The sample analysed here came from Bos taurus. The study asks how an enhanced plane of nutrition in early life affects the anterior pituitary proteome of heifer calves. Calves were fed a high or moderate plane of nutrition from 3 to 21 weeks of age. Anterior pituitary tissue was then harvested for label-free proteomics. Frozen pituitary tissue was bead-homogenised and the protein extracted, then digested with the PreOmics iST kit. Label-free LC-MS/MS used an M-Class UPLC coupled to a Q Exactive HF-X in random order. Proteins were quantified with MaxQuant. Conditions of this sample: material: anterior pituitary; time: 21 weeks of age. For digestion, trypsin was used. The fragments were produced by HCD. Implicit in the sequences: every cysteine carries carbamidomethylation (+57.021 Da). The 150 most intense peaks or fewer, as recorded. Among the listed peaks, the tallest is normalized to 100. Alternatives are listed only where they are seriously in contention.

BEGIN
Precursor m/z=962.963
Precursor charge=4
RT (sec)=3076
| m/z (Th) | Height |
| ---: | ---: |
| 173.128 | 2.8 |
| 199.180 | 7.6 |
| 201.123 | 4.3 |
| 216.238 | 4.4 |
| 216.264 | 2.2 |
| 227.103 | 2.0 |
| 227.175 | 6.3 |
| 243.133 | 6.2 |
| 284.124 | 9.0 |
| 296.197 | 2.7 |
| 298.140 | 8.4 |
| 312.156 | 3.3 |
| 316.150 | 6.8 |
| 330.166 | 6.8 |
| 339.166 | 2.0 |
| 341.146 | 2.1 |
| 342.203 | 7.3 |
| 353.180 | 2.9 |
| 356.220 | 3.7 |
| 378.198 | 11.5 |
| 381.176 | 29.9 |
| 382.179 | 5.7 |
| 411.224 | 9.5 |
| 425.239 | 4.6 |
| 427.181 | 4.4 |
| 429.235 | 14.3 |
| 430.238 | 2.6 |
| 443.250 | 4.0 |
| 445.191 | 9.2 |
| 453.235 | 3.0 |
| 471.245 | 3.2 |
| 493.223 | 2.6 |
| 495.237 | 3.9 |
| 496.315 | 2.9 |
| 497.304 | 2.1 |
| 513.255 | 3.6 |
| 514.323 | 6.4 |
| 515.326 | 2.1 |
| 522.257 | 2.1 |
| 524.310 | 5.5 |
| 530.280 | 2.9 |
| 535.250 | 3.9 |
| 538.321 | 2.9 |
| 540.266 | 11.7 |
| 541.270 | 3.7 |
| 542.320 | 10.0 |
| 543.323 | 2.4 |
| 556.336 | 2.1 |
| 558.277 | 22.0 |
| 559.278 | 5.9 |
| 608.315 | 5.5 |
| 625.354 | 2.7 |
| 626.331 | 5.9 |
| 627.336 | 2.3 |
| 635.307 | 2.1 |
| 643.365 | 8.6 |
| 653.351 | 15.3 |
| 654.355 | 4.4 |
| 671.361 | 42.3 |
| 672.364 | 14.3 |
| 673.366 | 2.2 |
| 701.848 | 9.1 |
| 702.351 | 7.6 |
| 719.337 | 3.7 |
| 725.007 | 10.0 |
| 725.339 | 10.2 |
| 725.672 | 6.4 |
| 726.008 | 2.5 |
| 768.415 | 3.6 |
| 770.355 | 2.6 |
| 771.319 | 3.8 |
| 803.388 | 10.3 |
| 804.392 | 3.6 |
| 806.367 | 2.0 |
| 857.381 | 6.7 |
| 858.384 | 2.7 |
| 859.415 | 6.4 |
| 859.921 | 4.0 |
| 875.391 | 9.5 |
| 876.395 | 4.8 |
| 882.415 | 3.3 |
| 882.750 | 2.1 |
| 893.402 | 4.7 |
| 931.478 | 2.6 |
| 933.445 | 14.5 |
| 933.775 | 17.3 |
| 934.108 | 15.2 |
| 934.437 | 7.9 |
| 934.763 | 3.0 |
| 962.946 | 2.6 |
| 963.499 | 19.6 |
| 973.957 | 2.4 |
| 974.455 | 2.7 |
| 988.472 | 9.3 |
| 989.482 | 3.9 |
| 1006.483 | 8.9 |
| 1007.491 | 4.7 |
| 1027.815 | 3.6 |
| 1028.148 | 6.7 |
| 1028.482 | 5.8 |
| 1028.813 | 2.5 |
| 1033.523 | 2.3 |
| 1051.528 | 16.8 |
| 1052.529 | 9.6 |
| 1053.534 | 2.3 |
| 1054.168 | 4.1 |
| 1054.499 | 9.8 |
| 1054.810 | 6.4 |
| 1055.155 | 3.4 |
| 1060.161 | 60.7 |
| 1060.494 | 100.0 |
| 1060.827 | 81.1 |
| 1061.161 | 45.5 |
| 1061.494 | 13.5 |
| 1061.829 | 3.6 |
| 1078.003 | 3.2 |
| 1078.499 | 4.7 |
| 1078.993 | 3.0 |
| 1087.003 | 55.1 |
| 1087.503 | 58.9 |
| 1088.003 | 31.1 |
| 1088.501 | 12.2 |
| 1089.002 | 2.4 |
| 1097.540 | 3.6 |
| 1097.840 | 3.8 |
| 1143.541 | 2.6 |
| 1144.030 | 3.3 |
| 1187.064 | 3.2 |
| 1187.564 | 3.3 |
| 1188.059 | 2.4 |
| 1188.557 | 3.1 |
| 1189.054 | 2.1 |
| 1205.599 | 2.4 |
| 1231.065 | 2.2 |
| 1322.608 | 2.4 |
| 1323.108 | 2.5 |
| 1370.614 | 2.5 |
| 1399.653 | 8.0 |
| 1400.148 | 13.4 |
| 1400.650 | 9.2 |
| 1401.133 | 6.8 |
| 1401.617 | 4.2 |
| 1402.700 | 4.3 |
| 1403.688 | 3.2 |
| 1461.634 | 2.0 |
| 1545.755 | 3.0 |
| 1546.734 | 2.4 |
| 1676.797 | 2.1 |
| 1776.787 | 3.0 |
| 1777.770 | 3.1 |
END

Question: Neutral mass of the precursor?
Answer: The m/z less the proton mass (1.00728), all multiplied by 4, is 3847.823 Da.

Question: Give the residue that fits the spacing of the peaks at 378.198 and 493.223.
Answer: Gap 115.025: aspartate (D), residue mass 115.027.

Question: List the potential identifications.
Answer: LLDSLEPPGEPGPSSSIPENDTVDGREEKPAAADSSGK (almost certain)

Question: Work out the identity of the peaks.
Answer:
1060.49 → y32^3 M+1
1060.83 → y32^3 M+2
1060.16 → y32^3
1087.50 → y21^2 M+1
1087.00 → y21^2
1061.16 → y32^3 M+3
671.36 → b6
1088.00 → y21^2 M+2
381.18 → internal EPPG
933.78 → y28^3 M+1
1051.53 → b10
653.35 → b6-H2O
934.11 → y28^3 M+2
933.45 → y28^3
672.36 → b6 M+1
429.24 → b4
1400.15 → y28^2 M+1
1088.50 → y21^2 M+3
378.20 → y4
803.39 → y9
725.34 → y21^3 M+1
725.01 → y21^3
542.32 → b5
1052.53 → b10 M+1
411.22 → b4-H2O
1400.65 → y28^2 M+2
445.19 → internal DSLE
701.85 → y14^2
284.12 → internal PGE
643.37 → a6
298.14 → internal LDS-H2O
1399.65 → y28^2
934.44 → y28^3 M+3
702.35 → y14^2 M+1
199.18 → a2
342.20 → b3
316.15 → internal LDS
330.17 → internal SLE
1028.15 → y31^3 M+1
859.42 → y17^2
725.67 → y21^3 M+2
514.32 → a5
227.18 → b2
243.13 → internal LE
1028.48 → y31^3 M+2
382.18 → internal EPPG M+1
524.31 → b5-H2O
1078.50 → y21-NH3^2
654.36 → b6-H2O M+1
1402.70 → y14
201.12 → internal SL
859.92 → y17^2 M+1
535.25 → internal PPGEPG
1027.82 → y31^3
768.42 → b7
804.39 → y9 M+1
1187.56 → y23^2 M+1
312.16 → internal SLE-H2O
1078.00 → y21-H2O^2
1187.06 → y23^2
1188.56 → y23^2 M+3
1545.76 → b16-H2O
1078.99 → y21-NH3^2 M+1
173.13 → internal SL-CO
974.46 → y19^2 M+1
931.48 → y10
493.22 → y5
1143.54 → y22^2
430.24 → b4 M+1
1028.81 → y31^3 M+3
1323.11 → y26^2 M+1
726.01 → y21^3 M+3
1188.06 → y23^2 M+2
1205.60 → b12
973.96 → y19^2
543.32 → b5 M+1
1322.61 → y26^2
1053.53 → b10 M+2
1033.52 → b10-H2O
673.37 → b6 M+2
635.31 → y7
515.33 → a5 M+1
341.15 → internal PEN
522.26 → y11-NH3^2
227.10 → internal EP
339.17 → internal PGPS

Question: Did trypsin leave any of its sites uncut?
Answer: Missed cleavage count: 1; located after R26.

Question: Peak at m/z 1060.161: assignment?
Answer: m/z 1060.161 is y32^3: the last 32 residues (PPGEPGPSSSIPENDTVDGREEKPAAADSSGK), charge 3+.

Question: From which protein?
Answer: Trafficking from ER to golgi regulator (TFG, A0A3Q1LKM6), residues 119 to 156.

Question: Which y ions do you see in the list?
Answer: y4, y5, y7, y9, y10, y14, y17, y19, y21, y22, y23, y26, y28, y31 and y32.